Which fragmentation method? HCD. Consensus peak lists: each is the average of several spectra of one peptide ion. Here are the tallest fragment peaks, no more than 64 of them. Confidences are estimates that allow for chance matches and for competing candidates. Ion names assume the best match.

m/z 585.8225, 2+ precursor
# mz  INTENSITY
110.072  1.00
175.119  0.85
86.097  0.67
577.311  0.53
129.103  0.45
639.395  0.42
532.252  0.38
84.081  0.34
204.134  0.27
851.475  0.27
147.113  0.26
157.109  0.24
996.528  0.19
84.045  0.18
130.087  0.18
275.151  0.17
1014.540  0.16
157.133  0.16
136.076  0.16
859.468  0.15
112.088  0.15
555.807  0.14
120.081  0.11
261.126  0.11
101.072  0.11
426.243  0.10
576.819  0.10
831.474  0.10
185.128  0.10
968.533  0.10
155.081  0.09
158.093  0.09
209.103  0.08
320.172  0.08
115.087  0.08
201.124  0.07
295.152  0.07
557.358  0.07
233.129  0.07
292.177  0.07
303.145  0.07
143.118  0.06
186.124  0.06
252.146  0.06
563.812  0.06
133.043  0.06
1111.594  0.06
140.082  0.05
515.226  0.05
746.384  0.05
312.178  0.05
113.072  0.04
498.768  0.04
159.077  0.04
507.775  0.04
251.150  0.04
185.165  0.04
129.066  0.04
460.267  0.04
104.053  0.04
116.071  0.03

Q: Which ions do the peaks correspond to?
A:
m/z 175.119: y(1) +R
m/z 312.178: y(2) +H
m/z 639.395: y(5) +LTL
m/z 851.475: y(7) +PD
m/z 426.243: y(7)^2+
m/z 1014.540: y(8) +Y
m/z 507.775: y(8)^2+
m/z 320.172: b(2) +RY
m/z 532.252: b(4) +PD
m/z 746.384: b(6) +LT
m/z 859.468: b(7) +L
m/z 996.528: b(8) +H
m/z 498.768: b(8)^2+
m/z 157.109: y(1)-H2O
m/z 158.093: y(1)-NH3
m/z 295.152: y(2)-NH3
m/z 303.145: b(2)-NH3
m/z 515.226: b(4)-NH3
m/z 292.177: a(2)
m/z 831.474: a(7)
m/z 968.533: a(8)
m/z 576.819: prec-H2O^2+
m/z 577.311: prec-NH3^2+
m/z 233.129: internal YP-CO
m/z 251.150: internal LH
m/z 261.126: internal YP
m/z 86.097: imm. L/I
m/z 110.072: imm. H
m/z 112.088: imm. R-NH3
m/z 136.076: imm. Y

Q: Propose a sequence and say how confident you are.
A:
1. RYPDLTLHR 99%

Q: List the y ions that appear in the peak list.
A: y1, y2, y5, y7 and y8.

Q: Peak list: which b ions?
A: b2, b4, b6, b7 and b8.